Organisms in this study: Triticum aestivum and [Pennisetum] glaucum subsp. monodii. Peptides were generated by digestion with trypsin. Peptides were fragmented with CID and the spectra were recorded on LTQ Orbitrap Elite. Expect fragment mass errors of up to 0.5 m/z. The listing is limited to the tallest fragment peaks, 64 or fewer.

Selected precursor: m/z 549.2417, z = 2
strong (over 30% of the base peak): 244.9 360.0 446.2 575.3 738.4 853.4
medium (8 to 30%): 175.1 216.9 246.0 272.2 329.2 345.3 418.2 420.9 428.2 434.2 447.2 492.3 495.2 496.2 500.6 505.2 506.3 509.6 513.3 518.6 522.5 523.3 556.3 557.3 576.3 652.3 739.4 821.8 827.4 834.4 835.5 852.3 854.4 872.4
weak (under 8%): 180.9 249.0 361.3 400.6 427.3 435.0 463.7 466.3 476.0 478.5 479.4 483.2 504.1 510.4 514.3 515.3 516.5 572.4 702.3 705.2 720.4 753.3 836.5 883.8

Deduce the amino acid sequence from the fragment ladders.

Precursor m/z 549.2417, charge 2+, neutral mass 1096.469 Da.

Here is the y series, read from the C-terminus and starting from water plus a proton (19.018):
y1 175.1: +156.1 = R
y3 345.3: +170.2 = a gap that fits A + V, or G + L/I (order open)
y4 446.2: +100.9 = T
y5 575.3: +129.1 = E
y6 738.4: +163.1 = Y
y7 853.4: +115.0 = D
Taking the last y ion from MH+ leaves 244.1 = a gap that fits D + E, or F + P, or L/I + M, or M(+15.99) + P (order open)

b-ion series, N-terminus onward, starting at 1.007 (a proton):
b2 244.9: +243.9 = a gap that fits D + E, or F + P, or L/I + M, or M(+15.99) + P (order open)
b3 360.0: +115.1 = D
b5 652.3: +292.3 = a gap that fits E + Y (order open)
b6 753.3: +101.0 = T
b7 852.3: +99.0 = V
Step from the final b ion to the whole peptide (MH+ - H2O): 227.2 = a gap that fits A + R, or K/Q + V, or L/I + N (order open)

Across the two ladders, b 852.3 to the complement of y 175.1: 71.1 = A

These singly charged ions give only part of the sequence: (243.9 Da)DYETVAR.

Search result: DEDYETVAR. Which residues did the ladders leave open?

243.9 Da is DE, whose residues add up to 244.070.
Whole peptide: calculated 1096.467 Da, measured 1096.469.

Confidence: 0.99
Identified fragments: y1 175.1 | a2 216.9 | b2 244.9 | y3 345.3 | b3 360.0 | y7^2 427.3 | y4-H2O 428.2 | y4 446.2 | y4+i 447.2 | b4-H2O 505.2 | y5 575.3 | y5+i 576.3 | b5 652.3 | y6-H2O 720.4 | y6 738.4 | y6+i 739.4 | b6 753.3 | b7-H2O 834.4 | b7 852.3 | y7 853.4 | y7+i 854.4